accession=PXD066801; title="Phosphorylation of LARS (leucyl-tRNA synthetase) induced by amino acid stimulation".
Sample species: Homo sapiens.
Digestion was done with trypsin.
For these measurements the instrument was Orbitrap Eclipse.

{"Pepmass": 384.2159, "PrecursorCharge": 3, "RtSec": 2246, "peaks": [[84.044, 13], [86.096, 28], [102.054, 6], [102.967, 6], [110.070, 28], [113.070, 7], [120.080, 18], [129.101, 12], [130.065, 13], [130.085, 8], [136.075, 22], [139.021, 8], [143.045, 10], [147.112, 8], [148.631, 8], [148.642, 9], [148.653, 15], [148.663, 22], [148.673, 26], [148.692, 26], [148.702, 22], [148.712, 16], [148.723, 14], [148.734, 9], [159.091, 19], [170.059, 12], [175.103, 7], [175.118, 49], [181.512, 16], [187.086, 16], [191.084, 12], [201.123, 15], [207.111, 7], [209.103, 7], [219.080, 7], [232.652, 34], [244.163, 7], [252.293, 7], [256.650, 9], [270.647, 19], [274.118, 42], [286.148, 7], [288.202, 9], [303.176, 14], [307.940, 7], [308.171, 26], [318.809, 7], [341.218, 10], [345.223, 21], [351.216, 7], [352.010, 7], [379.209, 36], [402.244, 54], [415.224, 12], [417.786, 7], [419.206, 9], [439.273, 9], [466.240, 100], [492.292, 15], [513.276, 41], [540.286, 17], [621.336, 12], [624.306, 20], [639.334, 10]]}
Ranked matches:
1. GLHALEQGGLR: very strong, 99%
Elemental formula: C49H83N17O15; Calculated mass: 1149.6255 Da; Precursor error: +0.4 ppm; Intensity explained: 31%; Neutral mass: 1149.626 Da; Termini: one end was not made by the enzyme; Order not fixed by the main ion series: G1-H3
Explained peaks:
y1	175.118
y2	288.202
y3	345.223
y4	402.244
b3	308.171
b4	379.209
b5	492.292
b6	621.336
y5-NH3	513.276
immonium E-H2O	84.044
immonium L/I	86.096
immonium E	102.054
immonium H	110.070